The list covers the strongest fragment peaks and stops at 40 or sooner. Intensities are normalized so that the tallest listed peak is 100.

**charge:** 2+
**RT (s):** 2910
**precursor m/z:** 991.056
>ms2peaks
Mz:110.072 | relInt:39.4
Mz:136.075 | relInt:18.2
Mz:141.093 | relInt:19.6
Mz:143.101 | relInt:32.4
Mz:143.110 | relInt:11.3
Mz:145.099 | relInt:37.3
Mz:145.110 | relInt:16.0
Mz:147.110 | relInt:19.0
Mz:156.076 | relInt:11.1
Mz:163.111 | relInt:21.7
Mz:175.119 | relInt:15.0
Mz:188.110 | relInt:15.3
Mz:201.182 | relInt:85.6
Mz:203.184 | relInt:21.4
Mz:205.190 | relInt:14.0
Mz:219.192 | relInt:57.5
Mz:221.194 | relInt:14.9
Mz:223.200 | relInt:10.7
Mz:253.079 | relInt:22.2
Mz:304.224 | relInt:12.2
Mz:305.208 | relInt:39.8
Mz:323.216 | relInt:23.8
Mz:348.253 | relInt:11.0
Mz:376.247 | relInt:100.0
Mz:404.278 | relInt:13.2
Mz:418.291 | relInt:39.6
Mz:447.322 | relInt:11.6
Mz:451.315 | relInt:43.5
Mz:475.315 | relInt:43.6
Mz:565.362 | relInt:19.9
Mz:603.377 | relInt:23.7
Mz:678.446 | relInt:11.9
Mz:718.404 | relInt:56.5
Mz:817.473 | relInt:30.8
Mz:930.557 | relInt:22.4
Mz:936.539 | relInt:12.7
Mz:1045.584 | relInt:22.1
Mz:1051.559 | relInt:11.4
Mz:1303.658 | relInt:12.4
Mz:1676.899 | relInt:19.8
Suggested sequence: (+304.21)-AVQDVIDEELNK(+304.21)
Reliability: very strong, 99%
Next best: none close
Molecular formula: C72[13C]14H145N21[15N]2O29; Share of listed intensity explained: 40%; Protein: Lon protease homolog, mitochondrial (C7M84_011151, A0A3R7QKR6); Protein positions: 503-514; Taxon: Penaeus vannamei
Labelled peaks: y1 = 451.315, y2 = 565.362, y3 = 678.446, y5 = 936.539, y6 = 1051.559, b1 = 376.247, b2 = 475.315, b3 = 603.377, b4 = 718.404, b5 = 817.473, b6 = 930.557, b7 = 1045.584, a1 = 348.253, a2 = 447.322

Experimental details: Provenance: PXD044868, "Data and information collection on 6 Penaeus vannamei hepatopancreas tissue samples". Organism of origin: Penaeus vannamei. The sample: material: hepatopancreas; treatment: white spot syndrome virus infection; time: 12 h post infection. Peptides were generated by digestion with trypsin. The experiment used Q Exactive HF as its mass spectrometer.